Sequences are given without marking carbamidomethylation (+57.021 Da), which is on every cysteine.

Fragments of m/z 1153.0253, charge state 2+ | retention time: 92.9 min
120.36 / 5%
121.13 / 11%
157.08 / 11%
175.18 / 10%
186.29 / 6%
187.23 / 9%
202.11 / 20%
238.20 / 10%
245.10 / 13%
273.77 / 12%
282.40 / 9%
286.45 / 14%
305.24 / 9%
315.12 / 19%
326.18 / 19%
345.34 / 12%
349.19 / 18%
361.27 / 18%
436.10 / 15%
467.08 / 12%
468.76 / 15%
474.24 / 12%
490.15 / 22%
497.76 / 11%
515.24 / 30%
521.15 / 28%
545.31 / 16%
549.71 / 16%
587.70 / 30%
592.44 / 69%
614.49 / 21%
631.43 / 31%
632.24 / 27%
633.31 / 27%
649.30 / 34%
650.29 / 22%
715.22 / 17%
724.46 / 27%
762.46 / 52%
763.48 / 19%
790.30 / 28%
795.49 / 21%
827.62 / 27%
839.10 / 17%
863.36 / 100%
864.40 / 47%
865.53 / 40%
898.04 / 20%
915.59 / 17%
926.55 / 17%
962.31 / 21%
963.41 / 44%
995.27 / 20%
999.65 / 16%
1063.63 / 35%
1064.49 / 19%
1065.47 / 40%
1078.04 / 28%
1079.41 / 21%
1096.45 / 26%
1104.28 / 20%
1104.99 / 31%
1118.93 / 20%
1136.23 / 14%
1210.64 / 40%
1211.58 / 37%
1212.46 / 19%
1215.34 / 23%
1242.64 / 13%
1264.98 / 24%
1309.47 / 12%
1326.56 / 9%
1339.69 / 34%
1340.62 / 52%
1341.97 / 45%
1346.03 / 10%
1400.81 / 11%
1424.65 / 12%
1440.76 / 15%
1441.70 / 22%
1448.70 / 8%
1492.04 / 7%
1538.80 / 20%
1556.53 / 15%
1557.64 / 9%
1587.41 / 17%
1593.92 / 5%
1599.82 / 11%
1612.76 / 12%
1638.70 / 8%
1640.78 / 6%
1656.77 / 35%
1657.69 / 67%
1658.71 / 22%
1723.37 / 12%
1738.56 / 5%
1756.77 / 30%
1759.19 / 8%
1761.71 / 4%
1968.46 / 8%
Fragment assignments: {"120.36": "immonium F", "157.08": "y1-H2O", "175.18": "y1", "202.11": "b2", "349.19": "b3", "361.27": "y3", "436.10": "b4", "521.15": "y4", "592.44": "y5", "631.43": "b6-H2O", "649.30": "b6", "762.46": "y7", "763.48": "y7 M+1", "863.36": "y8", "864.40": "y8 M+1", "962.31": "y9", "1063.63": "y10", "1064.49": "y10 M+1", "1210.64": "y11", "1211.58": "y11 M+1", "1242.64": "b11", "1326.56": "b12-NH3", "1339.69": "y12", "1424.65": "b13-H2O", "1440.76": "y13", "1538.80": "y14-NH3", "1638.70": "y15-H2O", "1656.77": "y15"}
Likeliest peptide: SNFSNVTDTEFTVTGLACGER
How sure: 0.99
Calculated mass: 2304.0328 Da | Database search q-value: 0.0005 | Protein match: Titin isoform X1 (ttn.1, A0AC58GHJ4) | Order not fixed by the main ion series: S1-N2, N5-V6, T7-D8, G15-L16, G19-E20

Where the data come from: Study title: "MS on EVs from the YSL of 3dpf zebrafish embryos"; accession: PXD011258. The sample was sourced from Danio rerio. The sample: material: extracellular vesicles. The digestion used trypsin. Spectra from LTQ Orbitrap, fragmentation method HCD. Fragments were measured at unit resolution, so match them within 0.5 m/z.